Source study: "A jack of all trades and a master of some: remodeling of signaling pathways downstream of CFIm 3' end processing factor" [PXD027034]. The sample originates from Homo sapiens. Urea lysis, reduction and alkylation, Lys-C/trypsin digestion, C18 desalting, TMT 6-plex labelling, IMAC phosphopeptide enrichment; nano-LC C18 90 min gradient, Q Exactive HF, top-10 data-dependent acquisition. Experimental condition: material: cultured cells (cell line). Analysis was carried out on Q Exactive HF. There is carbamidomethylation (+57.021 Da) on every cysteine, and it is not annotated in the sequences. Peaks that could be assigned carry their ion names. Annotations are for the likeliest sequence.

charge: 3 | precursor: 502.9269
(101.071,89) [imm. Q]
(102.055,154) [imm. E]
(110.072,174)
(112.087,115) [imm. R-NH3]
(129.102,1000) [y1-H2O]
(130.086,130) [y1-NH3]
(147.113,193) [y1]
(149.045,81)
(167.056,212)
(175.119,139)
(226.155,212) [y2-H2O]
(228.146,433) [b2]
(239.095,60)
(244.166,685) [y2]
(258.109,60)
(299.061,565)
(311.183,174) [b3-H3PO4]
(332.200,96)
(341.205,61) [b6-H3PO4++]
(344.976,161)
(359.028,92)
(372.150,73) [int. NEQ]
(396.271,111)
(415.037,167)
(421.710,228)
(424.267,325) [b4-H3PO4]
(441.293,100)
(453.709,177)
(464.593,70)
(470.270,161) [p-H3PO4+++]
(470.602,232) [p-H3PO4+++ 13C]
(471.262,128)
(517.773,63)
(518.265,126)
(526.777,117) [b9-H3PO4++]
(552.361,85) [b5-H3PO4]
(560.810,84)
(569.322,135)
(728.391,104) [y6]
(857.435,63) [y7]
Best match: RAT(ph)LKENEQIPK
Confidence: 99%
Not ruled out: none close
Mods: phosphorylation on T3
Theoretical neutral mass: 1505.7603 Da
Precursor error: -1.0 ppm
Share of listed intensity explained: 59%
Organism: Homo sapiens
Neutral mass: 1505.759 Da
Order not shown by the fragments: R1-A2, T3-K5, N7-I10